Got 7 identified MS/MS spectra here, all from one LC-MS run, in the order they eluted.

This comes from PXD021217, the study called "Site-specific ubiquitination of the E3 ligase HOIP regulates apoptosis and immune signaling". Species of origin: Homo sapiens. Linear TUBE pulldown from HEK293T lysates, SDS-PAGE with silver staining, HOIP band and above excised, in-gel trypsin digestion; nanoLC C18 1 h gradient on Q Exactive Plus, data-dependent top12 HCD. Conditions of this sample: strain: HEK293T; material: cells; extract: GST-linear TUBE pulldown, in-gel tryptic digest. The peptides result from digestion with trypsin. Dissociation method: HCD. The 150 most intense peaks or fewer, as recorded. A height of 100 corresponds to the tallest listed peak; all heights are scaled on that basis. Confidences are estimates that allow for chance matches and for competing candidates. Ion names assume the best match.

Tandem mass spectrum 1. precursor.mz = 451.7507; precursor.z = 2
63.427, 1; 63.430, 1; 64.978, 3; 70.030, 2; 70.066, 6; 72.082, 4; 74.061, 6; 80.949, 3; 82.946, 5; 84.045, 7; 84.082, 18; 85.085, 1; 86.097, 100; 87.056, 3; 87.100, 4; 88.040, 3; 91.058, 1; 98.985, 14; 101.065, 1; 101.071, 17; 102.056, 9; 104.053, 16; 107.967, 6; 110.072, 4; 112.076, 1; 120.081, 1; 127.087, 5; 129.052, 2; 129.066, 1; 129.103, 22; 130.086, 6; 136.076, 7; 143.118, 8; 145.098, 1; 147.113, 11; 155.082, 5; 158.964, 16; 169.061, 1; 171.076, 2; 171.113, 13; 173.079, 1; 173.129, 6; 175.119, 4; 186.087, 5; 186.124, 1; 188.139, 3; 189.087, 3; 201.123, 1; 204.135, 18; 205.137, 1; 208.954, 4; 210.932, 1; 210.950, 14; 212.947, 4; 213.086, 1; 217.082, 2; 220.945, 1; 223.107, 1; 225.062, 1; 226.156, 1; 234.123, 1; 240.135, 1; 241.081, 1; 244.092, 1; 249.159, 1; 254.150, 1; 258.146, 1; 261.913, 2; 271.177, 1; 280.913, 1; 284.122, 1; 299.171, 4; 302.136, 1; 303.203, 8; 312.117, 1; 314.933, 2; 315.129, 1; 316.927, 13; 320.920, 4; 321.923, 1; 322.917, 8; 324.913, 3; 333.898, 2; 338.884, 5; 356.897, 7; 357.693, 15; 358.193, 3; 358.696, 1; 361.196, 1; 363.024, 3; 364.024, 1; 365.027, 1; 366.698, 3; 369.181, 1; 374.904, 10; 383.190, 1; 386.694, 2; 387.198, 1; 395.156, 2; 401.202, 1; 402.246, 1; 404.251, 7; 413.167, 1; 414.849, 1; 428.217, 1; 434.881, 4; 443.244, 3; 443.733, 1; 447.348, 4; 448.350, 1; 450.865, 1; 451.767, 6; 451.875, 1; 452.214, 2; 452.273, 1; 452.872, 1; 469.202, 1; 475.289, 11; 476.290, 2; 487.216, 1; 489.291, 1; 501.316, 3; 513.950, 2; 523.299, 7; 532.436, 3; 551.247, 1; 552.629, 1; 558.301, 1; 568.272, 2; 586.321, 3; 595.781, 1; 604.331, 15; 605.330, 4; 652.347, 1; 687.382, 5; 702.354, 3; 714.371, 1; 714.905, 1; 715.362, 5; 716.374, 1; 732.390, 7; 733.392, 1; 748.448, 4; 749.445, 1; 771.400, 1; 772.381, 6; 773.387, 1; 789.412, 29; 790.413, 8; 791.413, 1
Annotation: 147.113 is y1; 204.135 is y2; 303.203 is y3; 404.251 is y4; 475.289 is y5; 604.331 is y6; 732.390 is y7; 366.698 is y7++; 789.412 is y8; 171.113 is b2; 299.171 is b3; 428.217 is b4; 129.103 is y1-H2O; 130.086 is y1-NH3; 186.124 is y2-H2O; 586.321 is y6-H2O; 715.362 is y7-NH3; 357.693 is y7-H2O++; 771.400 is y8-H2O; 772.381 is y8-NH3; 386.694 is y8-NH3++; 143.118 is a2; 271.177 is a3; 173.129 is internal-TV-CO; 186.087 is internal-GQ; 201.123 is internal-TV; 240.135 is internal-TVG-H2O; 258.146 is internal-TVG; 284.122 is internal-EAT-H2O; 302.136 is internal-EAT; 315.129 is internal-GQE; 401.202 is internal-EATV; 72.082 is imm(V); 74.061 is imm(T); 84.045 is imm(E-H2O); 84.082 is imm(K-NH3); 86.097 is imm(L/I); 101.071 is imm(Q); 102.056 is imm(E); 85.085 is imm(K-NH3) iso1; 87.100 is imm(L/I) iso1; 205.137 is y2 iso1; 358.193 is y7-H2O++ iso1; 358.696 is y7-H2O++ iso2; 387.198 is y8-NH3++ iso1; 476.290 is y5 iso1; 605.330 is y6 iso1; 733.392 is y7 iso1; 773.387 is y8-NH3 iso1; 790.413 is y8 iso1; 791.413 is y8 iso2
What it could be:
- LGQEATVGK (confidence 99%)
Mods: none | Molecular formula: C38H67N11O14 | Theoretical neutral mass: 901.4869 Da | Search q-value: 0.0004 | Protein: ATP-citrate synthase (ACLY, P53396)

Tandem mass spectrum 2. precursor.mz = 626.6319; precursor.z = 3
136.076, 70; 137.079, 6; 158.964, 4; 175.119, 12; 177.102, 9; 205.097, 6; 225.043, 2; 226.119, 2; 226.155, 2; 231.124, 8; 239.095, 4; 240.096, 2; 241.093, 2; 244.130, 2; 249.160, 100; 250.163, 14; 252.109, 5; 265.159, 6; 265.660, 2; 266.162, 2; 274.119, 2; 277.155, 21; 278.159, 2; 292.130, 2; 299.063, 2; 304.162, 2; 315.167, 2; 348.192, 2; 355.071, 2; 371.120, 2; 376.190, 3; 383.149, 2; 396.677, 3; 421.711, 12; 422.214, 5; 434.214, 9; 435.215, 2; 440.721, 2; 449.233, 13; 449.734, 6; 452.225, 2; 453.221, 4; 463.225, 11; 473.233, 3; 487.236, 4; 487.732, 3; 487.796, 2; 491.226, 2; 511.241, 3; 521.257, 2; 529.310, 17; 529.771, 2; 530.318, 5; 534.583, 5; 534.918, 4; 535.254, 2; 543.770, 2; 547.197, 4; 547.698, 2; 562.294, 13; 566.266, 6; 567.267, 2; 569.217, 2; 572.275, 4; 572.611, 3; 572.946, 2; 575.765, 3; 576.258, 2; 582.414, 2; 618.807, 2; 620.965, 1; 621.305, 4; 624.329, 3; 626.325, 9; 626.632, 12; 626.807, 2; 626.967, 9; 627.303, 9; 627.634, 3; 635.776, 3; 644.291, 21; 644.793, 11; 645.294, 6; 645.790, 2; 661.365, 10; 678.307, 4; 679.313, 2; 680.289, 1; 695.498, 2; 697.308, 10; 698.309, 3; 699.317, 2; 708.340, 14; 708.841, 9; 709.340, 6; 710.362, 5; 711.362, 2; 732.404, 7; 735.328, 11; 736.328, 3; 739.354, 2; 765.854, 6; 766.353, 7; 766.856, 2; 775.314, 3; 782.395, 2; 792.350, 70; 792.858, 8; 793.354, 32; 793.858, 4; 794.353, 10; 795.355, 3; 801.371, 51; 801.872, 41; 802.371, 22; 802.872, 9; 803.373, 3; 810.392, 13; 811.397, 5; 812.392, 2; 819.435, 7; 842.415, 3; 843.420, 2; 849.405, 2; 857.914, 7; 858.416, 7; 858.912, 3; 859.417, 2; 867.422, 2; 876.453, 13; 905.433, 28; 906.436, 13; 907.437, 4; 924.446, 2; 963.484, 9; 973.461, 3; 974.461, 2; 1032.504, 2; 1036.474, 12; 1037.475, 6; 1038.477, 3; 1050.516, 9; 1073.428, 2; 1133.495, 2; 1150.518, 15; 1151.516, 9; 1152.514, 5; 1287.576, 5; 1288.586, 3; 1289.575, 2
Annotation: 175.119 is y1; 304.162 is y2; 529.310 is y4; 265.159 is y4++; 678.307 is y5; 735.328 is y6; 792.350 is y7; 396.677 is y7++; 905.433 is y8; 453.221 is y8++; 1036.474 is y9; 1150.518 is y10; 575.765 is y10++; 1287.576 is y11; 644.291 is y11++; 708.340 is y12++; 765.854 is y13++; 801.371 is y14++; 534.583 is y14+++; 857.914 is y15++; 572.275 is y15+++; 277.155 is b2; 348.192 is b3; 842.415 is b7; 421.711 is b7++; 973.461 is b8; 487.236 is b8++; 543.770 is b9++; 1133.495 is y10-NH3; 635.776 is y11-NH3++; 849.405 is y15-NH3++; 710.362 is b6-H2O; 249.160 is a2; 626.632 is precursor+++; 226.155 is internal-PK; 244.130 is internal-DK; 252.109 is internal-HN; 266.162 is internal-KH; 315.167 is internal-ADK; 383.149 is internal-HNM; 452.225 is internal-ADKH; 511.241 is internal-KHNM; 136.076 is imm(Y); 137.079 is imm(Y) iso1; 250.163 is a2 iso1; 265.660 is y4++ iso1; 278.159 is b2 iso1; 422.214 is b7++ iso1; 530.318 is y4 iso1; 534.918 is y14+++ iso1; 535.254 is y14+++ iso2; 572.611 is y15+++ iso1; 572.946 is y15+++ iso2; 626.967 is precursor+++ iso1; 627.303 is precursor+++ iso2; 627.634 is precursor+++ iso3; 644.793 is y11++ iso1; 645.294 is y11++ iso2; 645.790 is y11++ iso3; 679.313 is y5 iso1; 708.841 is y12++ iso1; 709.340 is y12++ iso2; 711.362 is b6-H2O iso1; 736.328 is y6 iso1; 766.353 is y13++ iso1; 766.856 is y13++ iso2; 793.354 is y7 iso1; 794.353 is y7 iso2; 795.355 is y7 iso3; 801.872 is y14++ iso1; 802.371 is y14++ iso2; 802.872 is y14++ iso3; 843.420 is b7 iso1; 858.416 is y15++ iso1; 858.912 is y15++ iso2; 859.417 is y15++ iso3; 906.436 is y8 iso1; 907.437 is y8 iso2; 974.461 is b8 iso1; 1037.475 is y9 iso1; 1038.477 is y9 iso2; 1151.516 is y10 iso1; 1152.514 is y10 iso2; 1288.586 is y11 iso1
What it could be:
- YIADKHNMLGGC[+45.9877]PKER (confidence 90%)
Protein: Glutathione S-transferase class-mu 26 kDa isozyme (P08515)

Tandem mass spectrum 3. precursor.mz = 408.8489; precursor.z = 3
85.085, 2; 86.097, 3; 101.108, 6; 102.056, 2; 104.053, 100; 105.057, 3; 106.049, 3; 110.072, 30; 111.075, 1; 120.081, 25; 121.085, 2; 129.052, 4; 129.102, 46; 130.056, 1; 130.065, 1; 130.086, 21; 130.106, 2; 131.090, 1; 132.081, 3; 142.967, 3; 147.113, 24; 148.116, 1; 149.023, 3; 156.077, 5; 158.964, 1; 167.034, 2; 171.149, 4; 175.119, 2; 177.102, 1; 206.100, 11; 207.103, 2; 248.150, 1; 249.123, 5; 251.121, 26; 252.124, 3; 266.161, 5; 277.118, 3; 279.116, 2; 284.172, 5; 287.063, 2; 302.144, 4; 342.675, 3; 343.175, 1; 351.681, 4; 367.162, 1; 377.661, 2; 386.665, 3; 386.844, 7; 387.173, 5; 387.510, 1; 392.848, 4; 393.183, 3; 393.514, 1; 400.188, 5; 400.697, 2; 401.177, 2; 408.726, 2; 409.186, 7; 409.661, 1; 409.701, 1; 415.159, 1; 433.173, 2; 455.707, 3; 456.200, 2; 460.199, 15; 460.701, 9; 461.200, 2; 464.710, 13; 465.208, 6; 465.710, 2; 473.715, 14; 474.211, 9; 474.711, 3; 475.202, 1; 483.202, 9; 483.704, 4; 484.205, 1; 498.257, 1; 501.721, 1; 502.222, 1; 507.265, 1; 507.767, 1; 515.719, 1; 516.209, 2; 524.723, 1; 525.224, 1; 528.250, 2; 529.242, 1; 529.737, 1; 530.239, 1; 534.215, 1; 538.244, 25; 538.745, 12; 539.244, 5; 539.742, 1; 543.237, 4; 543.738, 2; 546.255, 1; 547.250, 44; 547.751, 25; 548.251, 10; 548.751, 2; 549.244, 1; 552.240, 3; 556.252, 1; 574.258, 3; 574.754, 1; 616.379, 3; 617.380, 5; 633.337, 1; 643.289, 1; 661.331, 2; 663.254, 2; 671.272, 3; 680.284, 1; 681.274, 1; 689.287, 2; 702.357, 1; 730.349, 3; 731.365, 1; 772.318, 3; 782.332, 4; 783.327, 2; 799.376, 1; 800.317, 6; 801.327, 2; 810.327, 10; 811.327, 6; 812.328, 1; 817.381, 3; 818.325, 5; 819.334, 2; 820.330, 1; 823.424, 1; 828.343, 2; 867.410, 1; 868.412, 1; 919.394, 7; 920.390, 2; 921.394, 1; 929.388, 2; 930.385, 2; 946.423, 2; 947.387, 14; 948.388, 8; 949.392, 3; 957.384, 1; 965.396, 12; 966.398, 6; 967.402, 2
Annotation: 147.113 is y1; 284.172 is y2; 433.173 is y3; 546.255 is y4; 702.357 is y5; 351.681 is y5++; 817.381 is y6; 946.423 is y7; 473.715 is y7++; 547.250 is y8++; 279.116 is b2; 129.102 is y1-H2O; 130.086 is y1-NH3; 266.161 is y2-H2O; 415.159 is y3-H2O; 799.376 is y6-H2O; 400.188 is y6-H2O++; 929.388 is y7-NH3; 464.710 is y7-H2O++; 538.244 is y8-H2O++; 251.121 is a2; 249.123 is internal-FE-CO; 277.118 is internal-FE; 287.063 is internal-C[+45.9877]H; 401.177 is internal-EDR; 534.215 is internal-DRLC[+45.9877]; 548.251 is internal-FEDR; 556.252 is internal-RLC[+45.9877]H; 86.097 is imm(L/I); 101.108 is imm(K); 102.056 is imm(E); 104.053 is imm(M); 110.072 is imm(H); 120.081 is imm(F); 105.057 is imm(M) iso1; 111.075 is imm(H) iso1; 121.085 is imm(F) iso1; 131.090 is y1-NH3 iso1; 148.116 is y1 iso1; 252.124 is a2 iso1; 465.208 is y7-H2O++ iso1; 465.710 is y7-H2O++ iso2; 538.745 is y8-H2O++ iso1; 539.244 is y8-H2O++ iso2; 539.742 is y8-H2O++ iso3; 547.751 is y8++ iso1; 930.385 is y7-NH3 iso1
What it could be:
- MFEDRLC[+45.9877]HK (confidence 90%)
Protein: Glutathione S-transferase class-mu 26 kDa isozyme (P08515)

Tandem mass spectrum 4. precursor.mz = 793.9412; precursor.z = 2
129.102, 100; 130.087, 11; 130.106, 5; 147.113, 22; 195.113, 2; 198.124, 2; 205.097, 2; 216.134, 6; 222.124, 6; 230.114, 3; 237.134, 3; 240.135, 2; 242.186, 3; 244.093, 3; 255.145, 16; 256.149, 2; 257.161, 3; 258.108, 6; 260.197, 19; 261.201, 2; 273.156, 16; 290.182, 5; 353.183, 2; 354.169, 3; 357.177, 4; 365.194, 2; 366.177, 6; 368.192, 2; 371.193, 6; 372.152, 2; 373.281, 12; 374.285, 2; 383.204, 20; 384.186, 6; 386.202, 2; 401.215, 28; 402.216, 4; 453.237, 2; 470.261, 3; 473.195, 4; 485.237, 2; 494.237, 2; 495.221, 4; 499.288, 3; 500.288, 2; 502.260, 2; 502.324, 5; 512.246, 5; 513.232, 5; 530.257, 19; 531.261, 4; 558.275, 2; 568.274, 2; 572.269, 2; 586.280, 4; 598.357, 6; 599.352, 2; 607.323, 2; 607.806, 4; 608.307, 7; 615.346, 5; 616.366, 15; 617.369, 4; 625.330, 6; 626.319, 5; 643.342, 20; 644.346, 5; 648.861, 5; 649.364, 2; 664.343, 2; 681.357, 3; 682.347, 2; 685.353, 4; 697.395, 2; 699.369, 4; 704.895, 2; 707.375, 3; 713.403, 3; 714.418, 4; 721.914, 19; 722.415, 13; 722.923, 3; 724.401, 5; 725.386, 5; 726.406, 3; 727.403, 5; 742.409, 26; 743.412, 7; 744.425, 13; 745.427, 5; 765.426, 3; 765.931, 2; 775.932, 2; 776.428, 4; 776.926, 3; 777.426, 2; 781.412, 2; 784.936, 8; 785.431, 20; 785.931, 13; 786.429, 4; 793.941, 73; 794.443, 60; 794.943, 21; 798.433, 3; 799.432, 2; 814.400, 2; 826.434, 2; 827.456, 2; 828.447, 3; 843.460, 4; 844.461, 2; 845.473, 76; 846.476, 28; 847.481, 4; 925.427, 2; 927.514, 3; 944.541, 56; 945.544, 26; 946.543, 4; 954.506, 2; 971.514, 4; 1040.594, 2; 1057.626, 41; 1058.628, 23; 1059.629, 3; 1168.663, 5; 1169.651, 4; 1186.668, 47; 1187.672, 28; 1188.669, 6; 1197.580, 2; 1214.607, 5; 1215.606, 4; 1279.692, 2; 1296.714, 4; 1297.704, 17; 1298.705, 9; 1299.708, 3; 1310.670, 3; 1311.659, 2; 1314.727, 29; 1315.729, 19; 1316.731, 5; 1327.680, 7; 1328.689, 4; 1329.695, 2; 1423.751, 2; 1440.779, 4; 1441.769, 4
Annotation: 147.113 is y1; 260.197 is y2; 744.425 is y6; 845.473 is y7; 742.409 is b6; 843.460 is b7; 1327.680 is b11; 664.343 is b11++; 1440.779 is b12; 129.102 is y1-H2O; 130.087 is y1-NH3; 242.186 is y2-H2O; 727.403 is y6-NH3; 827.456 is y7-H2O; 828.447 is y7-NH3; 240.135 is b2-H2O; 724.401 is b6-H2O; 725.386 is b6-NH3; 826.434 is b7-NH3; 470.261 is b8-NH3++; 1310.670 is b11-NH3; 1423.751 is b12-NH3; 714.418 is a6; 784.936 is precursor-H2O++; 785.431 is precursor-NH3++; 793.941 is precursor++; 357.177 is internal-LEN; 372.152 is internal-ENQ; 485.237 is internal-LENQ; 130.106 is y1-H2O iso1; 261.201 is y2 iso1; 743.412 is b6 iso1; 745.427 is y6 iso1; 785.931 is precursor-NH3++ iso1; 786.429 is precursor-NH3++ iso2; 794.443 is precursor++ iso1; 794.943 is precursor++ iso2; 844.461 is b7 iso1; 846.476 is y7 iso1; 847.481 is y7 iso2; 1328.689 is b11 iso1; 1329.695 is b11 iso2
What it could be:
- KENKELTLENQIK (confidence 90%)
Mods: none | Molecular formula: C68H119N19O24 | Theoretical neutral mass: 1585.8675 Da | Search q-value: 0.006 | Protein: Probable JmjC domain-containing histone demethylation protein 2C (JMJD1C, Q15652)

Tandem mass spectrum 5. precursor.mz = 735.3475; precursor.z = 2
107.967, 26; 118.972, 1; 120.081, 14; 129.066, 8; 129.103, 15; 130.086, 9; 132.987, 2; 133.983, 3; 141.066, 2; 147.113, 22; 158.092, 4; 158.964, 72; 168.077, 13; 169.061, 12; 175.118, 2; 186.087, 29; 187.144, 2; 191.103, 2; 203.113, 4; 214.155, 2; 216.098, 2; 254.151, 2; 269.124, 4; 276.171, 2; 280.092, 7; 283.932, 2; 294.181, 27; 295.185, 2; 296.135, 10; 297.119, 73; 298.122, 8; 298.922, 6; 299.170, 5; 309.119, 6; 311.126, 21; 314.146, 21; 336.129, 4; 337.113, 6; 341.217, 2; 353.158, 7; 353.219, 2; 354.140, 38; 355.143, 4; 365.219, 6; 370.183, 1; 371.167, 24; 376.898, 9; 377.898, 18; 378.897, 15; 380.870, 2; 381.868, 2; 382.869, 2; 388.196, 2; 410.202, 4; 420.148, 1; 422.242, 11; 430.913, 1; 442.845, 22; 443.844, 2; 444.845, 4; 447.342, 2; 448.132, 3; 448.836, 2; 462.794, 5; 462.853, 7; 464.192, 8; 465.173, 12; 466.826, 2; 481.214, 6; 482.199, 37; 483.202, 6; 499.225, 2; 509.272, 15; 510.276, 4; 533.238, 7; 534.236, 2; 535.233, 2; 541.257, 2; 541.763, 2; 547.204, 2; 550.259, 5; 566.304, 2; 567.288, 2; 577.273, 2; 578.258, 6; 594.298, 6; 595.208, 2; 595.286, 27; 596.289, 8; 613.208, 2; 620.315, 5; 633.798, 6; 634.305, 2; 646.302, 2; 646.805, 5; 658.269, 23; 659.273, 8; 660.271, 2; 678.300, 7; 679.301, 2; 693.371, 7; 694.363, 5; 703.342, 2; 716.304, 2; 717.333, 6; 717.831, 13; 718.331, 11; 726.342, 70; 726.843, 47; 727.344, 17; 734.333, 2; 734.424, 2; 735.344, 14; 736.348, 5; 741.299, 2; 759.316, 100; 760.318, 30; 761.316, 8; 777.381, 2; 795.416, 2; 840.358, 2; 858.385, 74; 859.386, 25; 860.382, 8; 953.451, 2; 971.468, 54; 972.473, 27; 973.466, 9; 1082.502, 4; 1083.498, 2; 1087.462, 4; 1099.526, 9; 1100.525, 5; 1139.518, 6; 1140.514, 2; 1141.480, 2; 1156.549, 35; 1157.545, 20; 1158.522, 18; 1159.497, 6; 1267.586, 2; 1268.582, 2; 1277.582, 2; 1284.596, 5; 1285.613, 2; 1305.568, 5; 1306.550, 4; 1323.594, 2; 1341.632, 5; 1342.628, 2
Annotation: 147.113 is y1; 294.181 is y2; 365.219 is y3; 422.242 is y4; 509.272 is y5; 658.269 is y6; 759.316 is y7; 858.385 is y8; 971.468 is y9; 1099.526 is y10; 1156.549 is y11; 1284.596 is y12; 1341.632 is y13; 186.087 is b2; 314.146 is b3; 371.167 is b4; 499.225 is b5; 129.103 is y1-H2O; 130.086 is y1-NH3; 276.171 is y2-H2O; 741.299 is y7-H2O; 953.451 is y9-H2O; 1082.502 is y10-NH3; 541.257 is y10-H2O++; 1139.518 is y11-NH3; 1267.586 is y12-NH3; 633.798 is y12-H2O++; 168.077 is b2-H2O; 169.061 is b2-NH3; 296.135 is b3-H2O; 297.119 is b3-NH3; 353.158 is b4-H2O; 354.140 is b4-NH3; 481.214 is b5-H2O; 482.199 is b5-NH3; 594.298 is b6-H2O; 595.286 is b6-NH3; 693.371 is b7-H2O; 1087.462 is b11-H2O; 1159.497 is b12-NH3; 1305.568 is b13-H2O; 1306.550 is b13-NH3; 158.092 is a2; 726.342 is precursor-H2O++; 735.344 is precursor++; 129.066 is internal-GA; 216.098 is internal-SGA; 299.170 is internal-GQL; 341.217 is internal-QLV; 120.081 is imm(F); 295.185 is y2 iso1; 298.122 is b3-NH3 iso1; 355.143 is b4-NH3 iso1; 483.202 is b5-NH3 iso1; 510.276 is y5 iso1; 541.763 is y10-H2O++ iso1; 596.289 is b6-NH3 iso1; 634.305 is y12-H2O++ iso1; 659.273 is y6 iso1; 660.271 is y6 iso2; 726.843 is precursor-H2O++ iso1; 727.344 is precursor-H2O++ iso2; 760.318 is y7 iso1; 761.316 is y7 iso2; 859.386 is y8 iso1; 860.382 is y8 iso2; 972.473 is y9 iso1; 1083.498 is y10-NH3 iso1; 1100.525 is y10 iso1; 1140.514 is y11-NH3 iso1; 1157.545 is y11 iso1; 1268.582 is y12-NH3 iso1; 1342.628 is y13 iso1
What it could be:
- QGQGQLVTC[+45.9877]SGAFK (confidence 90%)
Protein: DNA damage-binding protein 1 (DDB1, Q16531)

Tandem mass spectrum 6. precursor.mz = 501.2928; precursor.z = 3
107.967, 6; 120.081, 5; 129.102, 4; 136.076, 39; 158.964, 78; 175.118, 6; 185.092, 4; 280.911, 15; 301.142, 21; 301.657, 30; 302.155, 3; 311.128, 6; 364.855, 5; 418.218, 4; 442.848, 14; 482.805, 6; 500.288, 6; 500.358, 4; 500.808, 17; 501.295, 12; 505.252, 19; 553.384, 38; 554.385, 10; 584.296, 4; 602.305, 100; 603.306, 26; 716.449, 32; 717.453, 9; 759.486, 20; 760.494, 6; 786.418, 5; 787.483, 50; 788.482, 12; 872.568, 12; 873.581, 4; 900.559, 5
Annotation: 175.118 is y1; 418.218 is y3; 505.252 is y4; 602.305 is y5; 301.657 is y5++; 786.418 is y7; 553.384 is b5; 716.449 is b6; 787.483 is b7; 900.559 is b8; 584.296 is y5-H2O; 759.486 is a7; 872.568 is a8; 501.295 is precursor+++; 185.092 is internal-PS; 136.076 is imm(Y); 302.155 is y5++ iso1; 554.385 is b5 iso1; 603.306 is y5 iso1; 717.453 is b6 iso1; 760.494 is a7 iso1; 788.482 is b7 iso1
What it could be:
- RLLAVYALPSWGR (confidence 99%)
Mods: none | Molecular formula: C71H112N20O16 | Theoretical neutral mass: 1500.8565 Da | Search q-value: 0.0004 | Protein: E3 ubiquitin-protein ligase RNF31 (RNF31, Q96EP0)

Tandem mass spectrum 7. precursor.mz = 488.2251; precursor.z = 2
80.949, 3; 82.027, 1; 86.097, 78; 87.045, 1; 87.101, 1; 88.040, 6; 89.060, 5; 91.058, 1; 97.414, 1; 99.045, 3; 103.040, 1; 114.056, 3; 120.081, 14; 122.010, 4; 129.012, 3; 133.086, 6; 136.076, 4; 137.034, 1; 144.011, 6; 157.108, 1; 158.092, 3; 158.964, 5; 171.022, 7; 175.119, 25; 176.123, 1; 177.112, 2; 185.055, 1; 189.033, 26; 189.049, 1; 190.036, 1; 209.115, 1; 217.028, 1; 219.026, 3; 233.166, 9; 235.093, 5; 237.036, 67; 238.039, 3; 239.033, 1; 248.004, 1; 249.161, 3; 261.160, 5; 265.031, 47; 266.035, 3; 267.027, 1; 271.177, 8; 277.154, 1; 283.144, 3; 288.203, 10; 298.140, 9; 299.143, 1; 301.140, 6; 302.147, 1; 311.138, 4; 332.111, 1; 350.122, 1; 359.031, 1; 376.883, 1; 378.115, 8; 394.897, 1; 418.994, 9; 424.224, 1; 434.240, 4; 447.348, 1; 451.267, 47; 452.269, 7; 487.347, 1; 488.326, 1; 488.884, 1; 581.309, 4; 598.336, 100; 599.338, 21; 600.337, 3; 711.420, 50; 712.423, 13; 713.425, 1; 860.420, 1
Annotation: 175.119 is y1; 288.203 is y2; 451.267 is y3; 598.336 is y4; 711.420 is y5; 860.420 is y6; 265.031 is b2; 378.115 is b3; 157.108 is y1-H2O; 158.092 is y1-NH3; 271.177 is y2-NH3; 434.240 is y3-NH3; 581.309 is y4-NH3; 88.040 is a1; 237.036 is a2; 350.122 is a3; 233.166 is internal-LF-CO; 249.161 is internal-YL-CO; 261.160 is internal-LF; 277.154 is internal-YL; 283.144 is internal-FY-CO; 311.138 is internal-FY; 424.224 is internal-LFY; 86.097 is imm(L/I); 120.081 is imm(F); 136.076 is imm(Y); 87.101 is imm(L/I) iso1; 176.123 is y1 iso1; 238.039 is a2 iso1; 266.035 is b2 iso1; 452.269 is y3 iso1; 599.338 is y4 iso1; 600.337 is y4 iso2; 712.423 is y5 iso1; 713.425 is y5 iso2
What it could be:
- DC[+45.9877]LFYLR (confidence 90%)
Protein: E3 ubiquitin-protein ligase RNF31 (RNF31, Q96EP0)